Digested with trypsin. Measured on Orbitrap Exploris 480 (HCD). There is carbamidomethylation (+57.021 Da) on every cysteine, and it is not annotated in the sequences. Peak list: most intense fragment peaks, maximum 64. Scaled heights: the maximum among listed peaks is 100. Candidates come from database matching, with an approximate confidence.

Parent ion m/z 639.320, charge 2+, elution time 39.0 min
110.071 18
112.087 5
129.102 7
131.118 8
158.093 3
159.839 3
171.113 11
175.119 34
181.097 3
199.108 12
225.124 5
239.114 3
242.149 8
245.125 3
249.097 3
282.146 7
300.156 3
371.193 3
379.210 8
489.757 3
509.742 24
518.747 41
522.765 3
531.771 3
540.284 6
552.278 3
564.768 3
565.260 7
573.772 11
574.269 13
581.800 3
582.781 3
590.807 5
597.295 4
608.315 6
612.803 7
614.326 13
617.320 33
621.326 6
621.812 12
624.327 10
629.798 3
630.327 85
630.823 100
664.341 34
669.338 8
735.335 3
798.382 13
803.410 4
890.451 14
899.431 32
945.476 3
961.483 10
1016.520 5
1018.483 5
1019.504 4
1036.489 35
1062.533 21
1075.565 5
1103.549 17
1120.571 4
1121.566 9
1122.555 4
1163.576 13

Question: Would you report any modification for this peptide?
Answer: No.

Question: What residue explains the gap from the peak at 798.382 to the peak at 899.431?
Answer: A residue mass of 101.048, that of threonine (T), matches the observed gap of 101.049.

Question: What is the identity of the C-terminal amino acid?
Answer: It is arginine (R).

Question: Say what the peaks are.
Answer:
| m/z | ion |
|---|---|
| 110.071 | immonium H |
| 112.087 | immonium R-NH3 |
| 158.093 | y_1-NH3 |
| 175.119 | y_1 |
| 225.124 | b_2-NH3 |
| 242.149 | b_2 |
| 379.210 | b_3 |
| 509.742 | y_8-H2O++ |
| 518.747 | y_8++ |
| 573.772 | y_9-H2O++ |
| 574.269 | y_9-NH3++ |
| 582.781 | y_9++ |
| 669.338 | y_5 |
| 798.382 | y_6 |
| 899.431 | y_7 |
| 1018.483 | y_8-H2O |
| 1036.489 | y_8 |

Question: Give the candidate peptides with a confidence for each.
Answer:
1) IQHTETVMYR - 99%

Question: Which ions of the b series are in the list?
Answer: b2 and b3.

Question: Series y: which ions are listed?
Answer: y1, y5, y6, y7, y8 and y9.

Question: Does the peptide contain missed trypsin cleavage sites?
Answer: Count: 0.

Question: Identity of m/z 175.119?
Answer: The identity of the m/z 175.119 peak is y_1: the last residue (R), charge 1+.